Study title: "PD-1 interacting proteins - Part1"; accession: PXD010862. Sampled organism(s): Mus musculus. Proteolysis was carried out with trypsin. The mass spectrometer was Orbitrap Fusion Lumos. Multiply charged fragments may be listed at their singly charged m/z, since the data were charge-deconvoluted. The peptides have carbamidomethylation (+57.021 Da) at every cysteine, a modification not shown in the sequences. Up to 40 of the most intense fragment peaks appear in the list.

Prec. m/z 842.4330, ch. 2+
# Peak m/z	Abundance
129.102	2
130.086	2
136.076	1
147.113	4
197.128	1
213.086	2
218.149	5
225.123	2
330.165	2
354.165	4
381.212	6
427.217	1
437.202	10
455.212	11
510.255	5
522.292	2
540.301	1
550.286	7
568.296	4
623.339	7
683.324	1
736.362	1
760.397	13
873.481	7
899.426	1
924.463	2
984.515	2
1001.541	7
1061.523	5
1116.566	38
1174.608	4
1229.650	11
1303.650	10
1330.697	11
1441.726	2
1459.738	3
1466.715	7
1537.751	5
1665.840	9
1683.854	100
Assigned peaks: y1 +K (147.113); y2 +A (218.149); y3 +Y (381.212); y4 +E (510.255); y5 +L (623.339); y6 +H (760.397); y7 +L (873.481); y8 +Q (1001.541); y9 +D (1116.566); y10 +I (1229.650); y11 +T (1330.697); y12 +E (1459.738); b2 +[-17.0265]-QL (225.123); b3 +E (354.165); b4 +T (455.212); b5 +I (568.296); b6 +D (683.324); b8 +QL (924.463); b9 +H (1061.523); b10 +L (1174.608); b11 +E (1303.650); b12 +Y (1466.715); b13 +A (1537.751); y1-18 (129.102); y1-17 (130.086); y8-17 (984.515); y12-18 (1441.726); b4-18 (437.202); b5-18 (550.286); a2 (197.128); a4 (427.217); a5 (540.301); prec (1683.854); int. TID (330.165); imm. Y (136.076)
Top hit: [-17.0265]-QLETIDQLHLEYAK
Match probability: 99%
Next best: none
Modifications: cyclisation to pyroglutamate on the N-terminus
Chemical formula: C76H118N18O25
Precursor mass error: -0.1 ppm
Intensity explained: 95%
Bond coverage: 12 of 13
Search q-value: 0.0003
Protein: Alpha-actinin-4 (Actn4, P57780)
Location: 523-536
Residues the ladder does not order: Q1-L2